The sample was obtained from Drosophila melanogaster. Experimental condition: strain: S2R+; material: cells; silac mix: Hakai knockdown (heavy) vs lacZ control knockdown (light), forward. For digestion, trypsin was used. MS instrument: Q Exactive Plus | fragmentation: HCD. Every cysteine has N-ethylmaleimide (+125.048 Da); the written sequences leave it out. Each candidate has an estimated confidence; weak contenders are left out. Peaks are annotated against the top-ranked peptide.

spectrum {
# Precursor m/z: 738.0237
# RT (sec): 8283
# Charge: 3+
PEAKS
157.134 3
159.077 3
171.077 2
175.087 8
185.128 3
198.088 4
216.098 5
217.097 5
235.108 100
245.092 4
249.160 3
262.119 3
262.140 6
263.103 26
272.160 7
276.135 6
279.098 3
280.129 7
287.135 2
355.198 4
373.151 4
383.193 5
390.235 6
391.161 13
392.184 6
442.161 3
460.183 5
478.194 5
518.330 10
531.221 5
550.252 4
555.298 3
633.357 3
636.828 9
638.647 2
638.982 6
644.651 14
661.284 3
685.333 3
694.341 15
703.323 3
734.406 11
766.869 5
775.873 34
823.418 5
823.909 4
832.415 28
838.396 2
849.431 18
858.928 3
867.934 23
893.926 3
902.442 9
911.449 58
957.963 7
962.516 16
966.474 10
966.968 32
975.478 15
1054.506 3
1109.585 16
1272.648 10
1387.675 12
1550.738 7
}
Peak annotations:
- 262.140: y2 +DK
- 390.235: y3 +K
- 518.330: y4 +K
- 633.357: y5 +D
- 734.406: y6 +T
- 849.431: y7 +D
- 962.516: y8 +I
- 1109.585: y9 +F
- 555.298: y9(2+)
- 1272.648: y10 +Y
- 636.828: y10(2+)
- 1387.675: y11 +D
- 694.341: y11(2+)
- 1550.738: y12 +Y
- 775.873: y12(2+)
- 832.415: y13(2+) +L
- 867.934: y14(2+) +A
- 911.449: y15(2+) +S
- 975.478: y16(2+) +Q
- 263.103: b2 +DF
- 391.161: b3 +Q
- 478.194: b4 +S
- 685.333: y11-H2O(2+)
- 766.869: y12-H2O(2+)
- 823.909: y13-NH3(2+)
- 858.928: y14-H2O(2+)
- 902.442: y15-H2O(2+)
- 966.474: y16-H2O(2+)
- 245.092: b2-H2O
- 373.151: b3-H2O
- 460.183: b4-H2O
- 531.221: b5-H2O
- 235.108: a2
- 157.134: internal-AL-CO
- 159.077: internal-SA
- 185.128: internal-AL
- 198.088: internal-QS-H2O
- 216.098: internal-QS
- 272.160: internal-SAL
- 276.135: internal-FQ
- 279.098: internal-YD
- 287.135: internal-QSA
- 392.184: internal-LYD
- 442.161: internal-YDY
Proposed peptides:
- DFQSALYDYFIDTDKKDK | almost certain
Mods: none; Bonds covered: 15 of 17; Observed mass: 2211.049 Da; Order not fixed by the main ion series: D1-F2, D17-K18